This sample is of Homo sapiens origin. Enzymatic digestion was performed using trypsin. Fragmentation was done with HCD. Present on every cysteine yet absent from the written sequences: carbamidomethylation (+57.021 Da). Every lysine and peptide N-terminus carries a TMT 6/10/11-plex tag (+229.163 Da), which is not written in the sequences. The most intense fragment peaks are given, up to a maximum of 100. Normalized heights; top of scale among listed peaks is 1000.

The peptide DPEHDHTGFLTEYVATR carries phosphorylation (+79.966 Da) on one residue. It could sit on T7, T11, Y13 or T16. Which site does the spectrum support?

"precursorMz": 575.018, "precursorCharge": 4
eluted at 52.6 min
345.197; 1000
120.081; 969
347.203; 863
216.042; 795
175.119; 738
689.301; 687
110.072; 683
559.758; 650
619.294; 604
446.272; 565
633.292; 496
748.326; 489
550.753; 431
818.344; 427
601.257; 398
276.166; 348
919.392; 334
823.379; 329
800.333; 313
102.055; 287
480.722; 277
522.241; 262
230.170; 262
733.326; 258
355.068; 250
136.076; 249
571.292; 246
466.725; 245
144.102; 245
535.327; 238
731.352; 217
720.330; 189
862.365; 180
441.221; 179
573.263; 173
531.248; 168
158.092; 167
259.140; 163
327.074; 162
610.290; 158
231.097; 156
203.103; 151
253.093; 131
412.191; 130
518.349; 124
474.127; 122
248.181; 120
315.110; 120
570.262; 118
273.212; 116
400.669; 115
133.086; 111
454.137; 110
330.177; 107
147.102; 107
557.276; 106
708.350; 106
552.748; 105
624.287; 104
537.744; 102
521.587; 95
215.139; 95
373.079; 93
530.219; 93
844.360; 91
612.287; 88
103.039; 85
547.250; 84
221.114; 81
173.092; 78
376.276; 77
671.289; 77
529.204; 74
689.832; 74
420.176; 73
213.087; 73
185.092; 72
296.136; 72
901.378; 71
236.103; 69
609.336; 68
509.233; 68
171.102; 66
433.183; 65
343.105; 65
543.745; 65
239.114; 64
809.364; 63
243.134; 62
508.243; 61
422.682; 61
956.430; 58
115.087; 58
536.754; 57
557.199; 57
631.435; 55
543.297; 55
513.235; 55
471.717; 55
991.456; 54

The peptide is DPEHDHTGFLTEY[Phospho]VATR, with the modification on Y13. Y13 fits y5 at 689.301 and y6 at 818.344; the alternative, T11, fails to. The site that agrees with y2 at 276.166, y3 at 347.203 and y4 at 446.272 is Y13 and not T16. For b8++ at 559.758, b9++ at 633.292 and y5 at 689.301, Y13 gives a match and placement on T7 gives none.

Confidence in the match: secure
Labelled peaks: b1 (345.197) | Imm-F (120.081) | y3 (347.203) | Imm-Y(ph) (216.042) | y1 (175.119) | y5 (689.301) | Imm-H (110.072) | b8++ (559.758) | y4 (446.272) | b9++ (633.292) | b8-H2O++ (550.753) | y6 (818.344) | y2 (276.166) | y7 (919.392) | b5 (823.379) | y6-H2O (800.333) | Imm-E (102.055) | b6++ (480.722) | b7-H2O++ (522.241) | cleaved tag (230.170) | internal-EY[Phospho]-H2O (355.068) | Imm-Y (136.076) | b3 (571.292) | b11-H2O++ (731.352) | b7++ (531.248) | y1-NH3 (158.092) | y2-NH3 (259.140) | internal-TE (231.097) | internal-TE-CO (203.103) | internal-HD (253.093) | b5++ (412.191) | internal-TEY[Phospho] (474.127) | internal-Y[Phospho]V-CO (315.110) | y6-H2O++ (400.669) | y3-NH3 (330.177) | b4 (708.350) | b9-H2O++ (624.287) | internal-LT (215.139) | internal-EY[Phospho] (373.079) | internal-AT (173.092) | y5-H2O (671.289) | b10++ (689.832) | internal-TE-H2O (213.087) | internal-HTG (296.136) | y7-H2O (901.378) | internal-Y[Phospho]V (343.105) | internal-HT (239.114) | a3 (543.297) | b6-H2O++ (471.717)